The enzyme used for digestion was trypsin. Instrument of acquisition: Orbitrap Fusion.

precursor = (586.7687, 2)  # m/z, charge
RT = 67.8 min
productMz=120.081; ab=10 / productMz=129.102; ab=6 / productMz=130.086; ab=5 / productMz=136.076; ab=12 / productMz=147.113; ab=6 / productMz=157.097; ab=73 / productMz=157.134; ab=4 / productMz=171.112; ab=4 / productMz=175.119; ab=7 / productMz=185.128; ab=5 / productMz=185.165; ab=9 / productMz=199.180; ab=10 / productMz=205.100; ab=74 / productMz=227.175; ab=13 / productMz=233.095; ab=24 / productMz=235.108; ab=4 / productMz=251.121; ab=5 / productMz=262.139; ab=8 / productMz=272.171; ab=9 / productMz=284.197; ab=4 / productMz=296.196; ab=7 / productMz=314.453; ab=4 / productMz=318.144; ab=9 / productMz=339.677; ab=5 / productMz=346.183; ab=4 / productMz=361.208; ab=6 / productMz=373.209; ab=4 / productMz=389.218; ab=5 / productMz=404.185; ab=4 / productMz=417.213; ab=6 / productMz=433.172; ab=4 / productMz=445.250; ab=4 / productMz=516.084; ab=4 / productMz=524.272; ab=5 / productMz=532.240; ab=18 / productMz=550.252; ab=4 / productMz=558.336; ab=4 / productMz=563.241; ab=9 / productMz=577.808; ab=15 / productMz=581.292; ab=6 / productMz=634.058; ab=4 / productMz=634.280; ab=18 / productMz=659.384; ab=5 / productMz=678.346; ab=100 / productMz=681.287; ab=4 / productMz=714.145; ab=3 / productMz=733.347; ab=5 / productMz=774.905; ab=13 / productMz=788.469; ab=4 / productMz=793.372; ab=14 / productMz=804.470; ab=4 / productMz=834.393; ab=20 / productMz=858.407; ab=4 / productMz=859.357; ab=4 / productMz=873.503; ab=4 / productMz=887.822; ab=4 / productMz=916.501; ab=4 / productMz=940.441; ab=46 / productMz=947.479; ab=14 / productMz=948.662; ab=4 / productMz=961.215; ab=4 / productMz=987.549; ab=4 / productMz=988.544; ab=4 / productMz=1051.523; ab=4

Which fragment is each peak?
120.08 Imm-F
129.10 y1-H2O
130.09 y1-NH3
136.08 Imm-Y
147.11 y1
205.10 a2
233.10 b2
262.14 y2
318.14 PGY internal
339.68 y6^2
361.21 y3
417.21 PGYV internal
433.17 DPGY internal
524.27 y4
532.24 PGYVD internal
581.29 y5
678.35 y6
793.37 y7
940.44 y8

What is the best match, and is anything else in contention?
TMFDPGYVDK (prob. 0.99)

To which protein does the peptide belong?
Protein OSCP1 (CHLRE_17g732100v5, A0A2K3CR17), residues 40 to 49.

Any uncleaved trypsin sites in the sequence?
No missed cleavages.

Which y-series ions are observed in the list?
y1, y2, y3, y4, y5, y6, y7 and y8.